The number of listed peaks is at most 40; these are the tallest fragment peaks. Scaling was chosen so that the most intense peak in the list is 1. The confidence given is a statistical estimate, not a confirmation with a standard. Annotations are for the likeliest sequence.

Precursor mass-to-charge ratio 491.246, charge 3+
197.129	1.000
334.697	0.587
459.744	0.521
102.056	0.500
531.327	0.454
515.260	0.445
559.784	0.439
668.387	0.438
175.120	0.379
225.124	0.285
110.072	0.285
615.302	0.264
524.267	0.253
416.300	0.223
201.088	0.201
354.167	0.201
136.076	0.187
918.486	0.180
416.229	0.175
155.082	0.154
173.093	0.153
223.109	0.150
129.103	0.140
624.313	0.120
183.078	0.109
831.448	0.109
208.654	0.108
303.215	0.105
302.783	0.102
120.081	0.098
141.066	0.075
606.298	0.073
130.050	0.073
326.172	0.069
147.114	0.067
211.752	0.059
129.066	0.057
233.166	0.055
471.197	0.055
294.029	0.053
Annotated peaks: {"175.12": "y_1", "303.22": "y_2", "416.30": "y_3", "208.65": "y_3++", "531.33": "y_4", "668.39": "y_5", "334.70": "y_5++", "831.45": "y_6", "416.23": "y_6++", "918.49": "y_7", "459.74": "y_7++", "524.27": "y_8++", "559.78": "y_9++", "225.12": "b_2", "354.17": "b_3", "515.26": "y_8-H2O++", "615.30": "y_10-H2O++", "197.13": "a_2", "326.17": "a_3", "173.09": "internal-EA-CO", "183.08": "internal-EA-H2O", "201.09": "internal-EA", "102.06": "imm(E)", "110.07": "imm(H)", "136.08": "imm(Y)"}
Possible peptides:
#1 [-18.0106]-ELEAESYHDIKR | moderate
Measured neutral mass: 1470.716 Da

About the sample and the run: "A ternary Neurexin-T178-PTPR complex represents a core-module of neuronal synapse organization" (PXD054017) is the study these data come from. Species listed for the study: Mus musculus and Rattus norvegicus. The sample was digested using trypsin. Spectra were acquired by HCD fragmentation.